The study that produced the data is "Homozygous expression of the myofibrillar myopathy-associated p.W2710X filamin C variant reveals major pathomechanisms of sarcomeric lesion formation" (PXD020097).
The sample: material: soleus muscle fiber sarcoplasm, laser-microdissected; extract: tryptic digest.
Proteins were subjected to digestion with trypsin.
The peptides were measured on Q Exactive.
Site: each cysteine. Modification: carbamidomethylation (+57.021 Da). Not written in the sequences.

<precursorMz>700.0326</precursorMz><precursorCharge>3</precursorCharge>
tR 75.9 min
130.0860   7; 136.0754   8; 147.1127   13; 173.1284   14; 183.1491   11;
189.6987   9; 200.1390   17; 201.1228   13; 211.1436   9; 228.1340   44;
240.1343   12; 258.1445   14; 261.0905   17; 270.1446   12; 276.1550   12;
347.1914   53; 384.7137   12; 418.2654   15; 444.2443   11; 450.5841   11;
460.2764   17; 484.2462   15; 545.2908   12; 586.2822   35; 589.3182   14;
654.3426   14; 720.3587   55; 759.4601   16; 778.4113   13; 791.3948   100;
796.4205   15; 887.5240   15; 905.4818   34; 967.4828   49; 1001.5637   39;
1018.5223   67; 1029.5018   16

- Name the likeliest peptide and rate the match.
  * LNKDDPIGNINLAMEIAEK	0.99

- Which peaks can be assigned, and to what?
  147.11 [y1+] | 276.16 [y2+] | 347.19 [y3+] | 460.28 [y4+] | 589.32 [y5+] | 720.36 [y6+] | 791.39 [y7+] | 1018.52 [y9+] | 228.13 [b2+] | 586.28 [b5+] | 796.42 [b7+] | 967.48 [b9+] | 484.25 [b9++] | 130.09 [y1-NH3+] | 258.14 [y2-H2O+] | 778.41 [b7-H2O+] | 200.14 [a2+] | 183.15 [int(PI-CO)] | 211.14 [int(PI)] | 261.09 [int(ME)]